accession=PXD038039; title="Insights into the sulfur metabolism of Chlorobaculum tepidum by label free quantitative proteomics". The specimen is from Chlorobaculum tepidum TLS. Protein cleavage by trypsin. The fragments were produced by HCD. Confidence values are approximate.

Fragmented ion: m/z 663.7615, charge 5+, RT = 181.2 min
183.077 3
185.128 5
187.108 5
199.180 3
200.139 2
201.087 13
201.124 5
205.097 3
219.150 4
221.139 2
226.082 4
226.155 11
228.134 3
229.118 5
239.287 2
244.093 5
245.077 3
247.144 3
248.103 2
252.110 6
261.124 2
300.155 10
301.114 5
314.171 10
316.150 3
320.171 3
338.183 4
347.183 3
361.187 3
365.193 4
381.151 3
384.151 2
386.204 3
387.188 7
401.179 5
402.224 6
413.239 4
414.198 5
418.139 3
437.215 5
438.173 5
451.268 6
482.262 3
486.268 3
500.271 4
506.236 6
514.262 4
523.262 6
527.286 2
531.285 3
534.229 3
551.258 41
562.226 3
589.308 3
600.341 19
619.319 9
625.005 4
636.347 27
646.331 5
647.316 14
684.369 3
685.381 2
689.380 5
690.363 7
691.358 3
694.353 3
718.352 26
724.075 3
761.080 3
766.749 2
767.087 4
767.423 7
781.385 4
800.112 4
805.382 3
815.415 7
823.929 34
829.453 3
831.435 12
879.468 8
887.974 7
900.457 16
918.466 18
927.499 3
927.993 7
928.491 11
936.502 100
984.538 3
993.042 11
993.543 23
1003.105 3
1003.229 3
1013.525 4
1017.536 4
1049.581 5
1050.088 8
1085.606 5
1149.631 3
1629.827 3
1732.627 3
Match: GFLRDELSVEALIPKPGDRLDLVSNELYR [0.99]
Modified residues: none
Calculated monoisotopic mass: 3313.7670 Da
Precursor error: +1.2 ppm
Share of listed intensity explained: 63%
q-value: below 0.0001
Source protein: Metallo-beta-lactamase superfamily protein (CT0598, Q8KET4)
Residues: 437-465
Taxon: Chlorobaculum tepidum
Order not fixed by the main ion series: G1-F2, L3-D5, E10-A11, P16-D18, R19-D21, L22-V23, N25-E26, Y28-R29
Assignments: 183.077 = internal EA-18; 185.128 = internal AL; 187.108 = internal SV; 201.087 = internal EA; 201.124 = internal LS; 205.097 = b2; 226.082 = internal NE-18; 226.155 = internal PK; 229.118 = internal VE; 244.093 = internal NE; 245.077 = internal DE; 300.155 = internal VEA; 314.171 = internal EAL; 316.150 = internal SVE; 320.171 = y2-18; 338.183 = y2; 387.188 = internal SVEA; 401.179 = internal RDE; 413.239 = internal VEAL; 451.268 = y3; 500.271 = b9-18^2; 514.262 = internal LRDE; 589.308 = b5; 689.380 = y11^2; 694.353 = y5; 718.352 = b6; 766.749 = y20^3; 767.087 = y20^3 M+1; 767.423 = y20^3 M+2; 781.385 = y6; 815.415 = y14-17^2; 823.929 = y14^2; 829.453 = precursor^4; 831.435 = b7; 879.468 = y15-17^2; 887.974 = y15^2; 900.457 = b8-18; 918.466 = b8; 927.499 = y16-18^2; 927.993 = y16-17^2; 928.491 = y16-17^2 M+1; 936.502 = y16^2; 984.538 = y17-17^2; 993.042 = y17^2; 993.543 = y8; 1017.536 = b9; 1049.581 = y18^2; 1050.088 = y18^2 M+1; 1149.631 = y20^2; 1629.827 = y14-17